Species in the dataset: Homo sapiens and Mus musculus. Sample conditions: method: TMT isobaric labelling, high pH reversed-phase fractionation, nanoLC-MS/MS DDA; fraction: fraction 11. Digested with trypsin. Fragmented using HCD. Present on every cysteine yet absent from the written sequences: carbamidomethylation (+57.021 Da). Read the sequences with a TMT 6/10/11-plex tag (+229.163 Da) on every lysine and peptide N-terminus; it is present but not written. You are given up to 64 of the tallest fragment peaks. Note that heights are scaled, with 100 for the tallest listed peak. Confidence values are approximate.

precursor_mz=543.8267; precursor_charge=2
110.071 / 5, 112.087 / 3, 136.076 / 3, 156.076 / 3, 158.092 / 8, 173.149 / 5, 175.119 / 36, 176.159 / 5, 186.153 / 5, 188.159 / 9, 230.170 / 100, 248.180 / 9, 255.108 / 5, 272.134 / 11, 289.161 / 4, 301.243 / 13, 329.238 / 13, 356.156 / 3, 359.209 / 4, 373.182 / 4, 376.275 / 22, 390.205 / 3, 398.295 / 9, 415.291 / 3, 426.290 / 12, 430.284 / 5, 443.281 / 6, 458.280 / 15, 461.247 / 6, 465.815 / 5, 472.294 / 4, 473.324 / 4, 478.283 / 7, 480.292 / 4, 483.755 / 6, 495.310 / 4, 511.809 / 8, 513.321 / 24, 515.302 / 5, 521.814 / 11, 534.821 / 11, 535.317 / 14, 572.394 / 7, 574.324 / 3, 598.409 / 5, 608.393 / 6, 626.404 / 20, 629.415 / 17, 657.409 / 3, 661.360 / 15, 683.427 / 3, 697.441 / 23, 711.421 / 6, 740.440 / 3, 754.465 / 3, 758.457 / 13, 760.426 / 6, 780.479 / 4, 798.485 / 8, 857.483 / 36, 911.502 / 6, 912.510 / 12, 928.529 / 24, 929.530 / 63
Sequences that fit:
1) PVSIATNR: 99%
Molecular formula: C44[13C]4H84N13[15N]O14; Theoretical neutral mass: 1085.6396 Da; Error: -0.7 ppm; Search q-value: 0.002; Neutral mass: 1085.639 Da; Residues the ladder does not order: none
Fragment annotation: 112.087 [Imm-R-NH3], 158.092 [y1-NH3], 175.119 [y1], 230.170 [tag ion], 272.134 [y2-NH3], 289.161 [y2], 373.182 [y3-NH3], 390.205 [y3], 398.295 [a2], 426.290 [b2], 461.247 [y4], 495.310 [b3-H2O], 513.321 [b3], 534.821 [prec-H2O++], 535.317 [prec-NH3++], 574.324 [y5], 598.409 [a4], 608.393 [b4-H2O], 626.404 [b4], 661.360 [y6], 697.441 [b5], 760.426 [y7], 780.479 [b6-H2O], 798.485 [b6]